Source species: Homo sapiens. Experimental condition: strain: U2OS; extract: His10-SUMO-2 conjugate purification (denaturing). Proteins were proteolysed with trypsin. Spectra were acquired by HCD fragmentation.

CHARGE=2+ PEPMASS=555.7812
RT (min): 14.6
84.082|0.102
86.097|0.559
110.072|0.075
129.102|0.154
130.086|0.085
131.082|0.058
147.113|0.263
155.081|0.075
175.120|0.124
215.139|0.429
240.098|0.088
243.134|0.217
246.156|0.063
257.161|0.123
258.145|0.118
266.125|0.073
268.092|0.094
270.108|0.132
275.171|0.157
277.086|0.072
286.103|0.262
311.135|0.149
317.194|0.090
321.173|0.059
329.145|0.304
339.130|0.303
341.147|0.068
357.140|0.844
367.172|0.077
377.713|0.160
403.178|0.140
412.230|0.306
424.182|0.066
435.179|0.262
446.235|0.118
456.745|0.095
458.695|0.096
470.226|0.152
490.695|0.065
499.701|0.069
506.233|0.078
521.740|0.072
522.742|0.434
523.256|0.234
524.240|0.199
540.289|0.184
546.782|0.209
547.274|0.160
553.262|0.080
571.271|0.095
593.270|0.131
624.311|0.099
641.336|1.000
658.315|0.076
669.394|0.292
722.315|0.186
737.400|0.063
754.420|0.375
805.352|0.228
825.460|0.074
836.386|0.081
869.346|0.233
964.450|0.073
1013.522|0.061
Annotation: [(84.082, "imm. K-NH3"), (86.097, "imm. L/I"), (110.072, "imm. H"), (129.102, "y1-H2O"), (130.086, "y1-NH3"), (147.113, "y1"), (215.139, "int. LT"), (257.161, "y2-H2O"), (258.145, "y2-NH3"), (266.125, "int. QH"), (268.092, "b3-H2O"), (275.171, "y2"), (286.103, "b3"), (321.173, "y5²⁺"), (329.145, "a4"), (339.130, "b4-H2O"), (357.140, "b4"), (367.172, "int. TQH"), (377.713, "y6²⁺"), (412.230, "y3"), (456.745, "y8²⁺"), (470.226, "b5"), (523.256, "y4-NH3"), (540.289, "y4"), (546.782, "prec-H2O²⁺"), (553.262, "b6-H2O"), (571.271, "b6"), (624.311, "y5-NH3"), (641.336, "y5"), (737.400, "y6-NH3"), (754.420, "y6"), (825.460, "y7"), (836.386, "b8"), (964.450, "b9")]
Rank 1: [Gln->pyro-Glu]-QSSALTQHQK, very high
Modified residues: cyclisation to pyroglutamate on the N-terminus | Elemental formula: C46H75N15O17 | Precursor error: +1.2 ppm | Matched intensity: 64% | From protein: Zinc finger protein 70 (ZNF70, Q9UC06) | Position in protein: 207-216 | Protein's organism: Homo sapiens